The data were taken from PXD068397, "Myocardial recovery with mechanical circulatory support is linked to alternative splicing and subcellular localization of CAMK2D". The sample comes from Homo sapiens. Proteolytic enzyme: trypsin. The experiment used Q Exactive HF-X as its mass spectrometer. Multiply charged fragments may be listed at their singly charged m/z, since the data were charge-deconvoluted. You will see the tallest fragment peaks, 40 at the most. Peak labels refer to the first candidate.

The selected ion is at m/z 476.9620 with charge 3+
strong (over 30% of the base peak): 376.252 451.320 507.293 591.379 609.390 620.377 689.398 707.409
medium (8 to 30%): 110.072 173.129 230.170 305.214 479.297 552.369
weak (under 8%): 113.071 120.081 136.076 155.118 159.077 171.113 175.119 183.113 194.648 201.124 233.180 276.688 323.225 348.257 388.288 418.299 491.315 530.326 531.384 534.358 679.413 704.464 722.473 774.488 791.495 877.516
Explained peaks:
451.320	y1+ +K(tmtpro)
552.369	y2+ +T
276.688	y2++
609.390	y3+ +G
722.473	y4+ +L
376.252	b1+ +(tmtpro)-A
507.293	b2+ +M
620.377	b3+ +L
707.409	b4+ +S
877.516	b6+ +LG
534.358	y2-H2O+
591.379	y3-H2O+
704.464	y4-H2O+
791.495	y5-H2O+
689.398	b4-H2O+
348.257	a1+
479.297	a2+
679.413	a4+
159.077	int. GT
171.113	int. LG
173.129	int. LS-CO
183.113	int. LS-H2O
201.124	int. LS
305.214	cleaved tag
Peptide call: (tmtpro)-AMLSLGTK(tmtpro)
Confidence: 99%
PTMs: a TMTpro tag on the N-terminus and a TMTpro tag on K8 | Formula: C51[13C]14H115N11[15N]4O17S | Monoisotopic mass: 1427.8667 Da | Explained intensity: 89% | Bond coverage: 7 of 7 | Specificity: one end was not made by the enzyme | Residues whose order the peaks leave open: none